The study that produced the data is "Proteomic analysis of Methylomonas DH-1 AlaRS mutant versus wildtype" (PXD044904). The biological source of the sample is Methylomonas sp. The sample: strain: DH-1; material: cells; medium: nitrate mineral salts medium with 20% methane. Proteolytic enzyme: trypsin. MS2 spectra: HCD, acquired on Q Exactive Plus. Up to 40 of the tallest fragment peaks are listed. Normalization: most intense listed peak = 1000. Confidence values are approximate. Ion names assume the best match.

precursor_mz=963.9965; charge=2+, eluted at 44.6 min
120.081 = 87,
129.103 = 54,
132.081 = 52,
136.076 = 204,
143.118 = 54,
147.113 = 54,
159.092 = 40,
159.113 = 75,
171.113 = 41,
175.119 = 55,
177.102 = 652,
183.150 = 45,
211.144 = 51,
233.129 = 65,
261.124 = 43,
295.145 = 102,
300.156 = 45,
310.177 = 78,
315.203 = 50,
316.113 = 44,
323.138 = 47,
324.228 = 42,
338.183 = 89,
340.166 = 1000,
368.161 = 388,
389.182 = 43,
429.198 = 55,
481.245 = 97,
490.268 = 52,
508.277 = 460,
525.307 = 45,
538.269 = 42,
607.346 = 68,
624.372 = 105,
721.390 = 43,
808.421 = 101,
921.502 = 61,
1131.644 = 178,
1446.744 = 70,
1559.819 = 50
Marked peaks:
  147.113 y1 +K
  310.177 y2 +Y
  508.277 y4 +PT
  607.346 y5 +V
  721.390 y6 +N
  808.421 y7 +S
  921.502 y8 +L
  1131.644 y10 +PI
  1446.744 y13 +GEE
  1559.819 y14 +L
  368.161 b2 +[Carbamidomethyl]-FY
  481.245 b3 +L
  538.269 b4 +G
  129.103 y1-H2O
  490.268 y4-H2O
  177.102 a1
  340.166 a2
  143.118 internal LG-CO
  171.113 internal LG
  183.150 internal PI-CO
  211.144 internal PI
  300.156 internal LGE
  316.113 internal GEE
  324.228 internal PIL
  429.198 internal LGEE
  525.307 internal PILSN
  624.372 internal PILSNV
  120.081 F immonium
  136.076 Y immonium
First choice: [Carbamidomethyl]-FYLGEEPILSNVPTYK (0.75) / none of these (0.25)